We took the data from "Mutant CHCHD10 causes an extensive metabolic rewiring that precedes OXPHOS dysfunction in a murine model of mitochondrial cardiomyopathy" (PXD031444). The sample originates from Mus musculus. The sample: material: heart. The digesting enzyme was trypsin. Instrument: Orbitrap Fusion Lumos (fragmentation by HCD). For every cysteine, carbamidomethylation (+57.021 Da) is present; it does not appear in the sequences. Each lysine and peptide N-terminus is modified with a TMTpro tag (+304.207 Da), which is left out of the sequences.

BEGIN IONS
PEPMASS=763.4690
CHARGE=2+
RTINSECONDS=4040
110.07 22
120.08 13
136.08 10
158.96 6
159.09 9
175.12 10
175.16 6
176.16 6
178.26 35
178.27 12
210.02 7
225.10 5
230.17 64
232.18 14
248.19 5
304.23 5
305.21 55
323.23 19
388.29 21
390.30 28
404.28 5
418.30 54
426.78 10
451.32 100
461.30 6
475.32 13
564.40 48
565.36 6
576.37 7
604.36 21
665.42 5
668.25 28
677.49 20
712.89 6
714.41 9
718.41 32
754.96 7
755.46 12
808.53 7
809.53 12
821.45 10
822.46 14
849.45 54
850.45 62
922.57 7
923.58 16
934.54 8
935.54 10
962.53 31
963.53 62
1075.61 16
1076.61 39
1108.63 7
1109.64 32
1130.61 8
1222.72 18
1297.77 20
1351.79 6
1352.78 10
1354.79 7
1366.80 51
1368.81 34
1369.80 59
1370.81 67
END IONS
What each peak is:
y1	451.32
tag ion	305.21
b5	849.45
b1	418.30
y2	564.40
b4	718.41
b6	962.53
a1	390.30
b3	604.36
y3	677.49
b7	1075.61
b2	475.32
precursor-NH3^2+i	755.46
a5	821.45
a6	934.54
precursor-NH3^2	754.96
y7	1108.63
a3	576.37
y4	808.53
y5	922.57
Shortlist:
1. LGENMILK	almost certain
Modified residues: only the fixed ones
Elemental formula: C56[13C]14H122N12[15N]4O18S
Mass error: +2.6 ppm
Share of listed intensity explained: 38%
Bonds covered: 7 of 7
Source protein: Elongation factor Ts, mitochondrial (Tsfm, Q9CZR8)
Residues: 192-199
Taxon: Mus musculus
Precursor neutral mass: 1524.923 Da
Stretches of unproven order: none